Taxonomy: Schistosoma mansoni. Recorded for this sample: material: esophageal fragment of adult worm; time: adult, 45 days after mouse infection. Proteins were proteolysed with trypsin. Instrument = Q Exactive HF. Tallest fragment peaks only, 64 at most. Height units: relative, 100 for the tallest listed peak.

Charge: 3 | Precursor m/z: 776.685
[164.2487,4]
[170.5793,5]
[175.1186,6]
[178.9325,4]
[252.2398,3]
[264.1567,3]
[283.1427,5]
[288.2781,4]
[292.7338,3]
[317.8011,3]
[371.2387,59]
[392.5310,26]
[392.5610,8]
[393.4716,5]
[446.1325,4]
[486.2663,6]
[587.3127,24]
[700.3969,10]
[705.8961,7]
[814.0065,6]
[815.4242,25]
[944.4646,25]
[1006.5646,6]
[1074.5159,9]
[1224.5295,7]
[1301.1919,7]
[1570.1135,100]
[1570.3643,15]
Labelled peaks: y(1)+ at 175.1186 | y(3)+ at 371.2387 | y(4)+ at 486.2663 | y(5)+ at 587.3127 | y(6)+ at 700.3969 | y(7)+ at 815.4242 | y(8)+ at 944.4646
Call: ASTFNSWFENAEEDLTDPVR - probable
Calculated monoisotopic mass: 2327.0342 Da; Species: Schistosoma mansoni; Observed mass: 2327.033 Da; Residues the ladder does not order: A1-E12, P18-V19